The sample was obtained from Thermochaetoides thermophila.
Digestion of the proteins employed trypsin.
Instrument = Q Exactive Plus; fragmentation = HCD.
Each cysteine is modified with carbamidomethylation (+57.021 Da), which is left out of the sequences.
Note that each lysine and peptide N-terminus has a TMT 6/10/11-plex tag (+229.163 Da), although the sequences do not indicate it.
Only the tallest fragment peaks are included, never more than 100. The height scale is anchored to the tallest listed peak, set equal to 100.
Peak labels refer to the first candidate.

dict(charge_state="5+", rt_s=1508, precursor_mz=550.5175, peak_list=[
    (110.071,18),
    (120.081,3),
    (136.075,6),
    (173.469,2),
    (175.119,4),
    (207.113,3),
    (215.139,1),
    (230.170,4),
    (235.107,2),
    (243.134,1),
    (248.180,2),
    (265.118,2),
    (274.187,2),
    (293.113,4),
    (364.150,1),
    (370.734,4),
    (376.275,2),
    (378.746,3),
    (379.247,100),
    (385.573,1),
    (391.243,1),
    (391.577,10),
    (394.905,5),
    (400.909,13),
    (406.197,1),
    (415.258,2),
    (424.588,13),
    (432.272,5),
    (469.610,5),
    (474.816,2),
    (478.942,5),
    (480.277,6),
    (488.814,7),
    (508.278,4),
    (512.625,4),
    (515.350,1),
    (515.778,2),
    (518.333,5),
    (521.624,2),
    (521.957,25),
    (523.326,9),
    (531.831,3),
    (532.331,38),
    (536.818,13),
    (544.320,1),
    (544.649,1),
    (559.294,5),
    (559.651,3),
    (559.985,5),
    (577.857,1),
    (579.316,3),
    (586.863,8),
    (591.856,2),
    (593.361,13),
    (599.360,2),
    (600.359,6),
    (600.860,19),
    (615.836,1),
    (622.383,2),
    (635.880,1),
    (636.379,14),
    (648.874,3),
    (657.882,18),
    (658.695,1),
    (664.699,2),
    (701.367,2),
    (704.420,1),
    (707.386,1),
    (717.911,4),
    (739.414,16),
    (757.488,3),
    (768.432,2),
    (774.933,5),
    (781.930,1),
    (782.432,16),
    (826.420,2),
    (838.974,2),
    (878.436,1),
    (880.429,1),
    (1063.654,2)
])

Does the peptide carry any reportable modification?
No.

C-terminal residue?
R = arginine.

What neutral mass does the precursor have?
Subtract 1.00728 from the m/z and multiply the result by 5: 2747.551 Da.

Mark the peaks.
175.12 = y1 +R; 757.49 = y4 +PQK; 379.25 = y4²⁺; 480.28 = y6²⁺ +SD; 536.82 = y7²⁺ +L; 593.36 = y8²⁺ +I; 657.88 = y9²⁺ +E; 739.41 = y10²⁺ +Y; 774.93 = y11²⁺ +A; 432.27 = b3²⁺ +FKE; 488.81 = b4²⁺ +L; 1063.65 = b5 +S; 532.33 = b5²⁺; 600.86 = b6²⁺ +H; 400.91 = b6³⁺; 636.38 = b7²⁺ +A; 424.59 = b7³⁺; 717.91 = b8²⁺ +Y; 478.94 = b8³⁺; 782.43 = b9²⁺ +E; 521.96 = b9³⁺; 838.97 = b10²⁺ +I; 559.65 = b10³⁺; 664.70 = b13³⁺ +LSD; 515.35 = y2-NH3; 370.73 = y4-NH3²⁺; 648.87 = y9-H2O²⁺; 523.33 = b5-H2O²⁺; 591.86 = b6-H2O²⁺; 207.11 = internal-AY-CO; 215.14 = internal-EL-CO; 235.11 = internal-AY; 243.13 = internal-EL; 265.12 = internal-YE-CO; 293.11 = internal-YE; 364.15 = internal-AYE; 406.20 = internal-YEI; 110.07 = imm H; 120.08 = imm F; 136.08 = imm Y; 230.17 = cleaved tag; 559.99 = b10³⁺ 13C

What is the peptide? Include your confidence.
FKELSHAYEILSDPQKR, probability 0.99